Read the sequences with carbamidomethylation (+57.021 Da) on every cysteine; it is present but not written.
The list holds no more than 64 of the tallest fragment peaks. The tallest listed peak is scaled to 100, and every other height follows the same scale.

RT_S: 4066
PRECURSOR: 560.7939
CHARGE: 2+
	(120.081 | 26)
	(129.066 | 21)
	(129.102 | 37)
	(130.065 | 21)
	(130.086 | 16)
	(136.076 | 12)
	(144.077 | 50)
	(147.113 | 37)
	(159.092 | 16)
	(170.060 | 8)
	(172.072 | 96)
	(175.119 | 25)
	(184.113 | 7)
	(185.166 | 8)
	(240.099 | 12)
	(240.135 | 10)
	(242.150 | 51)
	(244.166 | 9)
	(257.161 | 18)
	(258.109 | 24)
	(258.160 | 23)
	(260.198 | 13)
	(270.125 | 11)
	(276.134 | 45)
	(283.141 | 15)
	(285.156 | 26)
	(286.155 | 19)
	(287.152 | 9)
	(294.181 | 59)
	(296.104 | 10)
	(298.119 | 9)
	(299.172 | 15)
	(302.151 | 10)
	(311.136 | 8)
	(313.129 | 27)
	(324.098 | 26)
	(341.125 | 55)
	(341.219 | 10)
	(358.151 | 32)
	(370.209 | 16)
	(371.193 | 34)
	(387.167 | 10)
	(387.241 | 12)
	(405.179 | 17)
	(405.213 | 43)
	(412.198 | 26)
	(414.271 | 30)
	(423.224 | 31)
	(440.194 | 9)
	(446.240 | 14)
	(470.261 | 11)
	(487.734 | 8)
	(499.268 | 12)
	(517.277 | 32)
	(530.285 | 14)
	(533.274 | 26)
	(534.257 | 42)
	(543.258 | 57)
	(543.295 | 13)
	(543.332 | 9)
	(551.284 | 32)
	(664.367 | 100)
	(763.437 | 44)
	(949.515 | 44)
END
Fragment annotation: 147.113 -> y(1) +K | 294.181 -> y(2) +F | 423.224 -> y(3) +E | 551.284 -> y(4) +Q | 664.367 -> y(5) +I | 763.437 -> y(6) +V | 949.515 -> y(7) +W | 172.072 -> b(1) +[+43.0058]-Q | 358.151 -> b(2) +W | 129.102 -> y(1)-H2O | 130.086 -> y(1)-NH3 | 405.213 -> y(3)-H2O | 533.274 -> y(4)-H2O | 534.257 -> y(4)-NH3 | 341.125 -> b(2)-NH3 | 440.194 -> b(3)-NH3 | 144.077 -> a(1) | 240.099 -> internal-QE-H2O | 242.150 -> internal-IQ | 258.109 -> internal-QE | 258.160 -> internal-WV-CO | 286.155 -> internal-WV | 341.219 -> internal-VIQ | 371.193 -> internal-IQE | 387.167 -> internal-QEF-H2O | 405.179 -> internal-QEF | 470.261 -> internal-VIQE | 120.081 -> immonium F | 159.092 -> immonium W
Putative peptide: [+43.0058]-QWVIQEFK (almost certain)
PTMs: carbamylation on the N-terminus; Cleavages seen: 7 of 7; Protein match: Protein farnesyltransferase/geranylgeranyltransferase type-1 subunit alpha (FNTA, P49354); Protein positions: 207-214; Neutral mass: 1119.573 Da; Stretches of unproven order: none

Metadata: The analysed material came from Homo sapiens. Protease: trypsin. The fragments were produced by HCD.